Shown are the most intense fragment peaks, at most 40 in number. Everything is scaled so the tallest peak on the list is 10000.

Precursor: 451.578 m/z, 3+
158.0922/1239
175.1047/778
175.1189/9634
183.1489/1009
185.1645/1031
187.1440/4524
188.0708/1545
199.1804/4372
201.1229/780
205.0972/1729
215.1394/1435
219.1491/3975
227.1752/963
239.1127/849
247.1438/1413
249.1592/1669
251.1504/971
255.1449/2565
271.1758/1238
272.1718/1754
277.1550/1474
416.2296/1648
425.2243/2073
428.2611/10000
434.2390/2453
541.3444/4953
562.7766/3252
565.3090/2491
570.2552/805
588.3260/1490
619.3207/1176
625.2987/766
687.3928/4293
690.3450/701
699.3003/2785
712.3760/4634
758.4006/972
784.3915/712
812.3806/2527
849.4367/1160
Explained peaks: {"y_1-NH3": 158.09, "y_1": 175.12, "y_2-NH3": 255.14, "y_5 2+": 271.18, "y_2": 272.17, "y_4": 428.26, "y_5": 541.34, "b_4": 570.26, "b_5": 699.30, "a_6": 784.39, "b_6": 812.38}
Candidate peptides: {"KDYYEILGVPR": 0.99}
Explained intensity: 41%; Cleavages seen: 6 of 10; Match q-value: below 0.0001; Precursor neutral mass: 1351.712 Da; Stretches of unproven order: K1-Y4, G8-V9

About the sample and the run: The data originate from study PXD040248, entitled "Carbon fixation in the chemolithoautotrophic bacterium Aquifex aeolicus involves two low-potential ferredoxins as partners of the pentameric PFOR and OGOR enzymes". Species of origin: Aquifex aeolicus. The digestion used trypsin. Run on Q Exactive, fragmented with HCD.